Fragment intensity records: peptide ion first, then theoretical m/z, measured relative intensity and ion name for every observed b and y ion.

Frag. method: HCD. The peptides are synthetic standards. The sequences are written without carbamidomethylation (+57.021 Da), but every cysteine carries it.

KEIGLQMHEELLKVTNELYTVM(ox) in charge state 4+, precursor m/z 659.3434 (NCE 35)
```
	166.053 100 "y1"
	258.145 2 "b2"
	265.122 13 "y2"
	371.229 3 "b3"
	469.250 2 "b8++"
	533.771 2 "b9++"
	541.334 1 "b5"
	598.292 4 "b10++"
	654.834 5 "b11++"
	665.019 3 "b17+++"
	669.393 1 "b6"
	702.714 2 "b18+++"
	711.376 5 "b12++"
	720.394 1 "y12++"
	775.424 2 "b13++"
	800.433 2 "b7"
	824.958 2 "b14++"
	875.482 1 "b15++"
	997.025 3 "b17++"
	1053.567 2 "b18++"
```

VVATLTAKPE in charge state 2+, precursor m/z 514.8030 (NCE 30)
```
	199.144 100 "b2"
	245.113 39 "y2"
	270.181 24 "b3"
	329.692 4 "y6++"
	371.229 13 "b4"
	373.208 21 "y3"
	380.216 2 "y7++"
	415.735 2 "y8++"
	444.245 16 "y4"
	484.313 3 "b5"
	545.293 47 "y5"
	658.377 32 "y6"
	759.425 29 "y7"
	830.462 92 "y8"
```

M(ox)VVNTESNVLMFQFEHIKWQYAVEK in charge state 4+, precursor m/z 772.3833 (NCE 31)
```
	147.113 49 "y1"
	247.111 68 "b2"
	276.155 20 "y2"
	346.180 44 "b3"
	375.224 23 "y3"
	446.261 19 "y4"
	460.222 10 "b4"
	561.270 26 "b5"
	609.324 23 "y5"
	618.318 7 "y14+++"
	651.354 12 "y10++"
	690.313 24 "b6"
	715.875 15 "y11++"
	737.383 22 "y6"
	789.409 30 "y12++"
	853.438 17 "y13++"
	891.388 32 "b8"
	923.462 35 "y7"
	926.973 85 "y14++"
	980.497 10 "y24+++"
	990.456 30 "b9"
	992.493 100 "y15++"
	1018.484 11 "b17++"
	1049.035 79 "y16++"
	1051.557 33 "y8"
	1098.569 12 "y17++"
	1155.591 12 "y18++"
	1164.641 9 "y9"
	1301.700 18 "y10"
	1430.743 9 "y11"
	1577.811 11 "y12"
```

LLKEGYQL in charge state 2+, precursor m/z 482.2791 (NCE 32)
```
	132.102 46 "y1"
	227.175 24 "b2"
	260.160 9 "y2"
	355.270 3 "b3"
	484.313 7 "b4"
	541.334 10 "b5"
	704.398 21 "b6"
	737.383 100 "y6"
	832.456 16 "b7"
	850.467 40 "y7"
```

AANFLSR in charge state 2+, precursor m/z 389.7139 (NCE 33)
```
	143.081 39 "b2"
	175.119 47 "y1"
	257.124 12 "b3"
	262.151 54 "y2"
	375.235 58 "y3"
	404.193 1 "b4"
	522.303 67 "y4"
	636.346 100 "y5"
	707.383 21 "y6"
```

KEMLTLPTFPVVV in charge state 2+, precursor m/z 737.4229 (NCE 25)
```
	118.086 6 "y1"
	217.155 79 "y2"
	258.145 2 "b2"
	389.185 2 "b3"
	413.276 82 "y4"
	502.269 15 "b4"
	531.289 13 "b9++"
	560.344 7 "y5"
	579.815 79 "b10++"
	603.317 20 "b5"
	629.349 66 "b11++"
	678.883 66 "b12++"
	716.401 100 "b6"
	758.445 71 "y7"
	813.454 2 "b7"
	871.529 9 "y8"
	914.502 13 "b8"
	972.576 3 "y9"
	1061.570 93 "b9"
	1257.691 61 "b11"
	1356.760 2 "b12"
```

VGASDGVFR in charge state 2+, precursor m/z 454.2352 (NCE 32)
```
	157.097 46 "b2"
	175.119 9 "y1"
	228.134 8 "b3"
	297.156 2 "y5++"
	322.187 8 "y2"
	421.256 3 "y3"
	430.193 1 "b5"
	478.277 51 "y4"
	487.215 1 "b6"
	593.304 22 "y5"
	680.336 42 "y6"
	733.352 2 "b8"
	751.373 32 "y7"
	808.395 100 "y8"
```

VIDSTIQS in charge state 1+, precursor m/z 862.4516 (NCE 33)
```
	213.160 88 "b2"
	234.108 39 "y2"
	328.187 100 "b3"
	347.193 10 "y3"
	415.219 19 "b4"
	448.240 3 "y4"
	516.266 49 "b5"
	629.350 10 "b6"
```

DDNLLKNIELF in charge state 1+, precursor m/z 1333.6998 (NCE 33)
```
	166.086 1 "y1"
	231.061 6 "b2"
	279.170 2 "y2"
	345.104 92 "b3"
	458.188 100 "b4"
	571.272 33 "b5"
	699.367 5 "b6"
	763.435 22 "y6"
	813.410 41 "b7"
	876.519 5 "y7"
	926.494 22 "b8"
	1055.537 9 "b9"
	1168.621 4 "b10"
```